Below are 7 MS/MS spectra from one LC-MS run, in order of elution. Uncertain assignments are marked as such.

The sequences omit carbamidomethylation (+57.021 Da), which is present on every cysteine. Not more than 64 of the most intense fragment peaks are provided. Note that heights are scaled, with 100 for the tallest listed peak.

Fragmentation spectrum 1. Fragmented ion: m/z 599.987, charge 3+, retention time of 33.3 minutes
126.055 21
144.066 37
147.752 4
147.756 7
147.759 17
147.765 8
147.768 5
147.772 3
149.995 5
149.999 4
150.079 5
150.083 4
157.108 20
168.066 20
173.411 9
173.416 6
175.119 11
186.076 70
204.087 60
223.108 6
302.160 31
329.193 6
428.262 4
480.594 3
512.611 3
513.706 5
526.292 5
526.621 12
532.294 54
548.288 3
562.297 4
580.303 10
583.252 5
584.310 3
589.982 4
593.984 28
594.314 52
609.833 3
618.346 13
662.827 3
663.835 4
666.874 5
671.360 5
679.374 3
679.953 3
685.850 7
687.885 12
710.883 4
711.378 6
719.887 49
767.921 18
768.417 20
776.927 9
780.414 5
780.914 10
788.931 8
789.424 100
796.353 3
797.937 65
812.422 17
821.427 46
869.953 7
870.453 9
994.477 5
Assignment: RPPT[HexNAc]T[HexNAc]APSRVPGR (15%); else RPPT[HexNAc]TAPS[HexNAc]RVPGR (10%); else RPPTT[HexNAc]APS[HexNAc]RVPGR (10%)
The site of the modification is ambiguous.
What each peak is for the first candidate:
precursor-NH3+++	594.314
y12++	821.427
precursor-H2O+++	593.984
y1-H2O	157.108
b12++	812.422
y1	175.119
b9++	685.850
y3	329.193
y4	428.262

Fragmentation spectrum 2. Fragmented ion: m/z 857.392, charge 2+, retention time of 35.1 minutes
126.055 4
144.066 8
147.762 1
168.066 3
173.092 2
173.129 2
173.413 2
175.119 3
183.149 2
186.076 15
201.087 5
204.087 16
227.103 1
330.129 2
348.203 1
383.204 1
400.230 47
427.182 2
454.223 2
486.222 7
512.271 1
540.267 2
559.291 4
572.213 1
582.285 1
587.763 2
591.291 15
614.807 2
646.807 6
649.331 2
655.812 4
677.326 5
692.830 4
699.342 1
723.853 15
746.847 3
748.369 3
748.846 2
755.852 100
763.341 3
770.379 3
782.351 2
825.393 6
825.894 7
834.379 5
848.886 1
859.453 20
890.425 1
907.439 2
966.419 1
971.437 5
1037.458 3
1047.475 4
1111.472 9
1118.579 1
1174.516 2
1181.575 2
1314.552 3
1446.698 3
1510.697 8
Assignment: AEEPIHAT[HexNAc]M[Oxidation]DPQR (90%)
What each peak is:
y3	400.230
precursor-CH4SO++ isotope	825.894
precursor-CH4SO++	825.393
b6	677.326
b2	201.087
y10++	692.830
b10	1314.552
y7	1037.458
y1	175.119
b7	748.369
a6	649.331
y8	1174.516
b5	540.267
b4	427.182
a2	173.092
y8++	587.763
b3	330.129
y3-NH3	383.204
y6	966.419
a5	512.271
precursor-NH3++	848.886
internal PIH	348.203

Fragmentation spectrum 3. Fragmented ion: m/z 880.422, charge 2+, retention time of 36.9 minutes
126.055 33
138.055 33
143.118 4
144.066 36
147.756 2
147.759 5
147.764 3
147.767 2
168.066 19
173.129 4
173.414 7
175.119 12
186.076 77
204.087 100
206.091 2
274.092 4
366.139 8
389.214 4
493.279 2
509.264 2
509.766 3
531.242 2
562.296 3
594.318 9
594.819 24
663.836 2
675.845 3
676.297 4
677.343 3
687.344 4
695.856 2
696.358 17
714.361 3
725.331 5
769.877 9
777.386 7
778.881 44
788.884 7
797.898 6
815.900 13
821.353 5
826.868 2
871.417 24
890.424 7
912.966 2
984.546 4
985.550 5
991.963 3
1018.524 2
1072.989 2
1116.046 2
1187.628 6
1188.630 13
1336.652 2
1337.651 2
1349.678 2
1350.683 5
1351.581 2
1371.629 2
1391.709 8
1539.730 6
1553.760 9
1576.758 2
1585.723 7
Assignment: no reliable match

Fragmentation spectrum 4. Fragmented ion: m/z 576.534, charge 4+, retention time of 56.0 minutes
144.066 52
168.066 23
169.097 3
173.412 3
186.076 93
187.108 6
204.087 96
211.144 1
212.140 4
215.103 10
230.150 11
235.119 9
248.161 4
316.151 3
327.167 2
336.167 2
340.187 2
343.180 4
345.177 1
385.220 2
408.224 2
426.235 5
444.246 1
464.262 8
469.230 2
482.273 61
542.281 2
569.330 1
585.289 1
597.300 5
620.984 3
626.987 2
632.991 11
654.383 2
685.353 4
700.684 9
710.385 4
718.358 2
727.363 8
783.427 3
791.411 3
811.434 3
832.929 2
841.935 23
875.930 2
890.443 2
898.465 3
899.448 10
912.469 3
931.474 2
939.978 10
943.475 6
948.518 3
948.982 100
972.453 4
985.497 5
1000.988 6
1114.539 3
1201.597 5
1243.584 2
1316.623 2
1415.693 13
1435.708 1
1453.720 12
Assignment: VDTKPLEES[HexNAc]S[HexNAc]TLDPHTK (75%); else VDTKPLEESS[HexNAc]T[HexNAc]LDPHTK (10%); else VDTKPLEES[HexNAc]ST[HexNAc]LDPHTK (5%)
The site of the modification is ambiguous.
What each peak is for the first candidate:
y4	482.273
y2-H2O	230.150
b2	215.103
y4-H2O	464.262
a2	187.108
y5	597.300
b4-H2O	426.235
y6	710.385
y2	248.161
y7	811.434
b7	783.427
b3	316.151
b8	912.469
y3	385.220
b6	654.383
b4	444.246

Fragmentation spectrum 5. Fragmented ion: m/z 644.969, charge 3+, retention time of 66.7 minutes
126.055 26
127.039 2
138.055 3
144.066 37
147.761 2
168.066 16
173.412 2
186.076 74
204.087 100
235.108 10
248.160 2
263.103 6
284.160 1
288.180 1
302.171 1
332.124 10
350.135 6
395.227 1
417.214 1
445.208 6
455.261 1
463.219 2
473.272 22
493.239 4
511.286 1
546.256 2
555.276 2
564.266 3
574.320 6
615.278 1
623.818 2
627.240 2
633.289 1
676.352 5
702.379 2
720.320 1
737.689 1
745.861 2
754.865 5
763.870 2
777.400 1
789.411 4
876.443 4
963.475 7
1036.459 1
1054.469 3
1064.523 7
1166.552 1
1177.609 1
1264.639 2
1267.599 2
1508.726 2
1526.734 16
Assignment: DFSLT[HexNAc]S[HexNAc]SSQTPGATK (45%); else DFSLTS[HexNAc]S[HexNAc]SQTPGATK (25%); else DFSLTSS[HexNAc]S[HexNAc]QTPGATK (15%)
The site of the modification is ambiguous.
What each peak is for the first candidate:
y5	473.272
b3-H2O	332.124
a2	235.108
b3	350.135
b2	263.103
y6	574.320
b4-H2O	445.208
y9	876.443
y8	789.411
y2	248.160
b4	463.219
y7	702.379
y3-NH3	302.171
y5-H2O	455.261
y10	1166.552

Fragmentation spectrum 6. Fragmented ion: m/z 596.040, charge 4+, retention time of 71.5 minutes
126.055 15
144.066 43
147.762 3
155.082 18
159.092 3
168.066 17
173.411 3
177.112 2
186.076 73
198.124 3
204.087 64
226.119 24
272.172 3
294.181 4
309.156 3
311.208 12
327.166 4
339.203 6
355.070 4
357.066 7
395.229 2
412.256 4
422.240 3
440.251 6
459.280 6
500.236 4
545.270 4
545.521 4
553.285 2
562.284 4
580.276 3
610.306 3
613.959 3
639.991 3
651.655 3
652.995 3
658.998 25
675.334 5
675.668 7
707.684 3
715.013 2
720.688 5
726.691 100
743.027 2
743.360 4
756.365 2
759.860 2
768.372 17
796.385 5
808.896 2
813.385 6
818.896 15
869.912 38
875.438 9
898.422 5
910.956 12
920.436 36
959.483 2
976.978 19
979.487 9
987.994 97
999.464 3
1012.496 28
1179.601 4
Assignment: GPALT[HexNAc]PIRDEEWGGHS[HexNAc]PR (25%)
What each peak is:
y13++	869.912
b3	226.119
b2	155.082
a4	311.208
y6	813.385
b4	339.203
y7++	500.236
y16+++ isotope	743.360
y3	562.284
y2	272.172
y13+++	580.276
y7	999.464
a3	198.124
imm W	159.092
y5	756.365
y16+++	743.027

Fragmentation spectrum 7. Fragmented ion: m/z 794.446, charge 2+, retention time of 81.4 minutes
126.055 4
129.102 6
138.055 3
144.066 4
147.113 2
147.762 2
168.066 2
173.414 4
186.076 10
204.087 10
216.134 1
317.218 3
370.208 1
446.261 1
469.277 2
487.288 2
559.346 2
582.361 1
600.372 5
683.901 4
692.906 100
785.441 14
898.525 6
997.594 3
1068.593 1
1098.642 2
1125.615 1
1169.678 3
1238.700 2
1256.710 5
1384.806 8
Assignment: none found

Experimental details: organism=Homo sapiens. Conditions of this sample: strain: OVCAR-3; material: secretome (conditioned culture medium); genotype: COSMC knockout (SimpleCell); medium: RPMI 1640 with 10% fetal calf serum; health: ovarian cancer; extract: VVA lectin weak affinity chromatography Tn-glycopeptide enrichment. Enzymatic digestion was performed using trypsin. Instrument: Orbitrap Fusion, HCD.